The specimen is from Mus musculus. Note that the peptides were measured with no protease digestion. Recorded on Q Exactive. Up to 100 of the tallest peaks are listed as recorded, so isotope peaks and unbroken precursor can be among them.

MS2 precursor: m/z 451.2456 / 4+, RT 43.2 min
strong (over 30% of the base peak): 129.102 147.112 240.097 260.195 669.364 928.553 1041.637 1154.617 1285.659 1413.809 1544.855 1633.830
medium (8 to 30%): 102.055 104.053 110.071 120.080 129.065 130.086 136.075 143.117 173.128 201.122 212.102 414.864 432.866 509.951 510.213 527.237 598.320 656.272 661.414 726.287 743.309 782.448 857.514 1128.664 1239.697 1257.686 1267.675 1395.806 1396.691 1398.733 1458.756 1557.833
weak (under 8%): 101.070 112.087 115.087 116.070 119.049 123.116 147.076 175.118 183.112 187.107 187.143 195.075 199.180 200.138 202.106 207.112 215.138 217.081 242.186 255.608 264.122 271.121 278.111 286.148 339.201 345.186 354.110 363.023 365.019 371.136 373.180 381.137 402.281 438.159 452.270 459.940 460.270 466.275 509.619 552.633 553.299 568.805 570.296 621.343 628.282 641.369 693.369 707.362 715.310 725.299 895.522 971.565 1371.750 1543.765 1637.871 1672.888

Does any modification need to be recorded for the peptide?
None to report.

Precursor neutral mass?
Take the m/z, subtract 1.00728, multiply what remains by 4, and you get 1800.953 Da.

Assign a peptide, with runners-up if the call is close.
  EQMRESLAQRLAELK (confidence 99%)

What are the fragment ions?
immonium Q = 101.070 | a1+ = 102.055 | immonium M = 104.053 | immonium R-NH3 = 112.087 | y1-H2O+ = 129.102 | y1-NH3+ = 130.086 | y1+ = 147.112 | int(SL-CO) = 173.128 | int(SL-H2O) = 183.112 | int(SL) = 201.122 | int(ES) = 217.081 | b2-H2O+ = 240.097 | y2-H2O+ = 242.186 | y2+ = 260.195 | b4-H2O++ = 264.122 | int(RE) = 286.148 | b3-H2O+ = 371.136 | int(RES) = 373.180 | y4+ = 460.270 | b4-H2O+ = 527.237 | b5-H2O+ = 656.272 | b12++ = 707.362 | b6-H2O+ = 743.309 | y7+ = 857.514 | y8+ = 928.553 | y9+ = 1041.637 | y10+ = 1128.664 | y11-H2O+ = 1239.697 | y12-H2O+ = 1395.806 | b12-NH3+ = 1396.691 | y12+ = 1413.809 | y13+ = 1544.855

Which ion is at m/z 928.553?
Peak m/z 928.553 -> y8+: the last 8 residues (AQRLAELK), charge 1+.

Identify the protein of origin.
Apolipoprotein A-I (Apoa1, Q00623), residues 191 to 205.